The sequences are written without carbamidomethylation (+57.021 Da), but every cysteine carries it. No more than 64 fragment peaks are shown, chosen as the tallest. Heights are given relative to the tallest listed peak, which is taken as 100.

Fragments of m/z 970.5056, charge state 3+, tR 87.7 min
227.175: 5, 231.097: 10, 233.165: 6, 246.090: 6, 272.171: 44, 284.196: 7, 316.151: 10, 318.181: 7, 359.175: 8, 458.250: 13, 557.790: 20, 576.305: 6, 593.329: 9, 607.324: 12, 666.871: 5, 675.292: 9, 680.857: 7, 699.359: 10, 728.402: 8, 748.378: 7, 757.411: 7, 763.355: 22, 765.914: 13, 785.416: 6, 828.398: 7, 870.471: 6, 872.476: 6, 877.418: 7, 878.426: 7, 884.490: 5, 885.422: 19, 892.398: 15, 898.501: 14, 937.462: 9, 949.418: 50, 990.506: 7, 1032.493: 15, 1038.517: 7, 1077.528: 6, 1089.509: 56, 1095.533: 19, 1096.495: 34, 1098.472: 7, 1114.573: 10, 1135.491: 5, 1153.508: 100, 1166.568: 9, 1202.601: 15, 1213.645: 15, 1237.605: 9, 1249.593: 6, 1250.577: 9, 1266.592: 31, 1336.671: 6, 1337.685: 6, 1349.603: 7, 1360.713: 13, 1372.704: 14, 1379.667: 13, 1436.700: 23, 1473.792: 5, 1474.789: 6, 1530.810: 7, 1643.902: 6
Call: TELKQQGITDVFIGLIGFGEGM[Oxidation]TWPR (confidence 0.90)
Modified residues: oxidation on M22; Chemical formula: C132H205N33O39S; Theoretical neutral mass: 2908.4793 Da; Precursor error: +5.4 ppm; Matched intensity: 75%; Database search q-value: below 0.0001; Species: Nasonia vitripennis; Precursor neutral mass: 2908.495 Da; Stretches of unproven order: T1-E2, L3-G7, T9-D10, G21-T23, P25-R26
Labelled peaks:
227.175: 5 [LI internal], 231.097: 10 [b(2)], 233.165: 6 [?], 246.090: 6 [?], 272.171: 44 [y(2)], 284.196: 7 [IGL internal], 316.151: 10 [?], 318.181: 7 [FIG internal], 359.175: 8 [?], 458.250: 13 [y(3)], 557.790: 20 [b(10)^2+], 576.305: 6 [?], 593.329: 9 [?], 607.324: 12 [b(11)^2+], 666.871: 5 [?], 675.292: 9 [?], 680.857: 7 [b(12)^2+], 699.359: 10 [y(6)-CH4SO], 728.402: 8 [?], 748.378: 7 [?], 757.411: 7 [?], 763.355: 22 [y(6)], 765.914: 13 [b(14)^2+], 785.416: 6 [b(7)], 828.398: 7 [y(7)-CH4SO], 870.471: 6 [?], 872.476: 6 [?], 877.418: 7 [?], 878.426: 7 [?], 884.490: 5 [?], 885.422: 19 [y(8)-CH4SO], 892.398: 15 [y(7)], 898.501: 14 [b(8)], 937.462: 9 [?], 949.418: 50 [y(8)], 990.506: 7 [?], 1032.493: 15 [y(9)-CH4SO], 1038.517: 7 [?], 1077.528: 6 [?], 1089.509: 56 [y(10)-CH4SO], 1095.533: 19 [?], 1096.495: 34 [y(9)], 1098.472: 7 [?], 1114.573: 10 [b(10)], 1135.491: 5 [y(10)-H2O], 1153.508: 100 [y(10)], 1166.568: 9 [?], 1202.601: 15 [y(11)-CH4SO], 1213.645: 15 [b(11)], 1237.605: 9 [?], 1249.593: 6 [?], 1250.577: 9 [?], 1266.592: 31 [y(11)], 1336.671: 6 [?], 1337.685: 6 [?], 1349.603: 7 [?], 1360.713: 13 [b(12)], 1372.704: 14 [y(13)-CH4SO], 1379.667: 13 [y(12)], 1436.700: 23 [y(13)], 1473.792: 5 [b(13)], 1474.789: 6 [b(13) M+1], 1530.810: 7 [b(14)], 1643.902: 6 [b(15)]
Looks chimeric with: SVEMLEQMIETGMNVAR, 2+, precursor 969.46. Ions: b(3) 316.151, y(7) 748.378, y(8) 877.418, y(9) 990.506

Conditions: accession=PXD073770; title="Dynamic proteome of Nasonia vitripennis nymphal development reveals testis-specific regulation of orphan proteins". Sampled organism(s): Nasonia vitripennis. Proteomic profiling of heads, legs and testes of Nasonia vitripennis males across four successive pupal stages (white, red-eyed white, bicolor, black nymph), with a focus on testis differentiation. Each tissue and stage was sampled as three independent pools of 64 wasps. Proteolysis was carried out with trypsin. The experiment used Q Exactive HF as its mass spectrometer.